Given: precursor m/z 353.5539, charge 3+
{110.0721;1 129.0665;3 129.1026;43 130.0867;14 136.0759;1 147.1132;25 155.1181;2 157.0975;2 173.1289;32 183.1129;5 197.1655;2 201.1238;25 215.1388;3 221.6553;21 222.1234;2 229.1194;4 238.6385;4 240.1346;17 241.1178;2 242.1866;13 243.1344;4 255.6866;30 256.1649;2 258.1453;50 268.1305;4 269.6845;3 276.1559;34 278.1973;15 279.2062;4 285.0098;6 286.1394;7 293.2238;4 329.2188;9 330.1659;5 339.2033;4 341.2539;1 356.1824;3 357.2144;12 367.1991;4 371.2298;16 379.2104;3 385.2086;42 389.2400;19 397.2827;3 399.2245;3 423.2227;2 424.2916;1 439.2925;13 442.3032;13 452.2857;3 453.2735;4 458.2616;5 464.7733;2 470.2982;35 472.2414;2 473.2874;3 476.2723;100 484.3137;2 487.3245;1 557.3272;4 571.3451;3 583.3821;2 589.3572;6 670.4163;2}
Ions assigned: y1-H2O (129.10), y1-NH3 (130.09), y1 (147.11), int(IS-CO) (173.13), int(IS-H2O) (183.11), int(IS) (201.12), int(LE-CO) (215.14), int(EV) (229.12), y4(2+) (238.64), b2 (242.19), int(LE) (243.13), y2-H2O (258.15), y2 (276.16), int(SLE) (330.17), int(KEV-H2O) (339.20), int(KEV) (357.21), b3 (371.23), y3 (389.24), a4 (442.30), b4-H2O (452.29), b4-NH3 (453.27), y4-H2O (458.26), y8-NH3(2+) (464.77), b4 (470.30), y8(2+) (473.29), y4 (476.27), y5-H2O (571.35), b5 (583.38), y5 (589.36), b6 (670.42)
Assignment: LKEVISLEK
Probability: 99%
Mods: none | Chemical formula: C48H87N11O15 | Calculated mass: 1057.6383 Da | Error: +1.5 ppm | Explained intensity: 68% | Protein match: Gigaxonin (GAN, Q9H2C0) | Residues: 178-186

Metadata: Organism(s): Homo sapiens. Peptides were produced with trypsin as the protease. Fragmentation mode: HCD.